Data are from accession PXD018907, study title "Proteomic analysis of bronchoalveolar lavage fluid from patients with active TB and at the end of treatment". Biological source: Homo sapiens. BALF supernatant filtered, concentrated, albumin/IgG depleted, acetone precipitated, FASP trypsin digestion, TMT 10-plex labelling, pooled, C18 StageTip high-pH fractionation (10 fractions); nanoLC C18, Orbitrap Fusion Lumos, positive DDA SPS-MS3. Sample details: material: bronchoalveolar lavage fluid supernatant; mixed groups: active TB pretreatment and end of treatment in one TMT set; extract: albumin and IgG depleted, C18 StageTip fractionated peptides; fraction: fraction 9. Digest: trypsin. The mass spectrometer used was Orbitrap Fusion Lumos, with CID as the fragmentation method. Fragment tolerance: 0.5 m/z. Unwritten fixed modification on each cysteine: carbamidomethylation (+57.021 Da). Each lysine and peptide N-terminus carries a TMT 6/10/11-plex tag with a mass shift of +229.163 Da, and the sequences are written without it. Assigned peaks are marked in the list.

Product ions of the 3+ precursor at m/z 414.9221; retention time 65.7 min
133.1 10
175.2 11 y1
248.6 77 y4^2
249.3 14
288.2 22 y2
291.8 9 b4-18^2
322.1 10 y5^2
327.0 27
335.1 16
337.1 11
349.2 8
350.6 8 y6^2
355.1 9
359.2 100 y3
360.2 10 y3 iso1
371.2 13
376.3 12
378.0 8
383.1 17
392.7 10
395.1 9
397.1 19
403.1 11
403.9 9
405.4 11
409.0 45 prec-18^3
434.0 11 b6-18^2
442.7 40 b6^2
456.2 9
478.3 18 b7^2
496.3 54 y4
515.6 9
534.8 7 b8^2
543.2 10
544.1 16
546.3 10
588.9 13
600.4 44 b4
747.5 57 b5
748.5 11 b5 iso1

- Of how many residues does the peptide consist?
  Number of residues: 9.

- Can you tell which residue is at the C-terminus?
  Arginine, written R.

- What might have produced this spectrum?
  LLSGFHALR
Match probability: 99%

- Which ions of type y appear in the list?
  y1, y2, y3, y4, y5 and y6.